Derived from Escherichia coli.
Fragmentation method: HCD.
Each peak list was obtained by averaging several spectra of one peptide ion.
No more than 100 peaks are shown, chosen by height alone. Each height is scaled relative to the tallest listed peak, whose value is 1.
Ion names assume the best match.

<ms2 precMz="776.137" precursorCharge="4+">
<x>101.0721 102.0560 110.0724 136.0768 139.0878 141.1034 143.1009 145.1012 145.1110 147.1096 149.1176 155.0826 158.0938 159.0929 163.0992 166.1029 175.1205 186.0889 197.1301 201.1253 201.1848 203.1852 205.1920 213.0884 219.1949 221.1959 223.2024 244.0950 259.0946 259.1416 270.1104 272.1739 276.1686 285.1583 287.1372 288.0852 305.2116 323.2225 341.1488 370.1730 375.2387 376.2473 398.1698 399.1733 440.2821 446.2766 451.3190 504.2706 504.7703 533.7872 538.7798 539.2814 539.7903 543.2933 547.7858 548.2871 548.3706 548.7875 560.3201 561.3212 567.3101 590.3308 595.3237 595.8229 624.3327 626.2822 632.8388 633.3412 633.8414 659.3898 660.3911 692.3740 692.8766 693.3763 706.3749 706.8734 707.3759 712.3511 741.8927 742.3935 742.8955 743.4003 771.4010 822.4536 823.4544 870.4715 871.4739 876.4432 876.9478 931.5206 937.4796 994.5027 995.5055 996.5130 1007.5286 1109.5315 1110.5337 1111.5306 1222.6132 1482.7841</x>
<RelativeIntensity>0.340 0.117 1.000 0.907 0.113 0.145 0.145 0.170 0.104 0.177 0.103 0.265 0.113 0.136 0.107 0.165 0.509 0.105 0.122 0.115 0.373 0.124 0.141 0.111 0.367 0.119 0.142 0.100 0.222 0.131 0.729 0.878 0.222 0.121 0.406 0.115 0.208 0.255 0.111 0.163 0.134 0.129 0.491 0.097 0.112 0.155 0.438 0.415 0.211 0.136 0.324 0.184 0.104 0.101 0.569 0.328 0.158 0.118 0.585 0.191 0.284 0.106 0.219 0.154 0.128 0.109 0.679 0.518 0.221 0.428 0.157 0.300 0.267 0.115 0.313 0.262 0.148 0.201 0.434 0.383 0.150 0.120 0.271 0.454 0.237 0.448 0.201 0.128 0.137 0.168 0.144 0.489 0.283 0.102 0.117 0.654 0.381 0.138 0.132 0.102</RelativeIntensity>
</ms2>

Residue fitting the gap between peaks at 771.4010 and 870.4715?
The residue mass of valine (V) is 99.0684, which matches the gap of 99.0705.

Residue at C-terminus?
Arginine (R)

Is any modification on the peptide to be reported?
Yes, the peptide carries an iTRAQ 8-plex tag on the N-terminus.

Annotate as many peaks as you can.
175.1205 y1 +R, 276.1686 y2 +T, 375.2387 y3 +V, 446.2766 y4 +A, 560.3201 y5 +N, 659.3898 y6 +V, 822.4536 y7 +Y, 937.4796 y8 +D, 994.5027 y9 +G, 1109.5315 y10 +D, 1222.6132 y11 +L, 567.3101 b2 +(+304.21)-FD, 624.3327 b3 +G, 771.4010 b4 +F, 870.4715 b5 +V, 1007.5286 b6 +H, 504.2706 b6^2, 547.7858 b7^2 +S, 632.8388 b9^2 +IG, 706.3749 b10^2 +F, 1482.7841 b11 +A, 741.8927 b11^2, 876.4432 b14^2 +PGD, 158.0938 y1-NH3, 259.1416 y2-NH3, 543.2933 y5-NH3, 538.7798 b7-H2O^2, 595.3237 b8-H2O^2, 743.4003 a4, 155.0826 internal-PG, 186.0889 internal-NA, 201.1253 internal-SI, 244.0950 internal-DQ, 270.1104 internal-PGD, 285.1583 internal-VNA, 288.0852 internal-DGD, 341.1488 internal-APGD, 398.1698 internal-PGDQ, 626.2822 internal-PGDQLD, 101.0721 Imm-Q, 110.0724 Imm-H, 136.0768 Imm-Y, 305.2116 tag ion, 399.1733 internal-PGDQ isotope, 504.7703 b6^2 isotope, 539.2814 b7-H2O^2 isotope, 539.7903 b7-H2O^2 2nd isotope, 548.2871 b7^2 isotope, 548.7875 b7^2 2nd isotope, 561.3212 y5 isotope, 595.8229 b8-H2O^2 isotope, 633.3412 b9^2 isotope, 633.8414 b9^2 2nd isotope, 660.3911 y6 isotope, 706.8734 b10^2 isotope, 707.3759 b10^2 2nd isotope, 742.3935 b11^2 isotope, 742.8955 b11^2 2nd isotope, 823.4544 y7 isotope, 871.4739 b5 isotope, 876.9478 b14^2 isotope, 995.5055 y9 isotope, 996.5130 y9 2nd isotope, 1110.5337 y10 isotope, 1111.5306 y10 2nd isotope

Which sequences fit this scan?
1. (+304.21)-FDGFVHSIGFAPGDQLDGDYVNAVTR - 0.99

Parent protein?
Enoyl-[acyl-carrier-protein] reductase [NADH] FabI (fabI, P0AEK4), residues 85 to 110.

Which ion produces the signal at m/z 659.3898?
m/z 659.3898 is assigned as y6, that is, the last 6 residues (VNAVTR), charge 1+.

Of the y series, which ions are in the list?
y1, y2, y3, y4, y5, y6, y7, y8, y9, y10 and y11.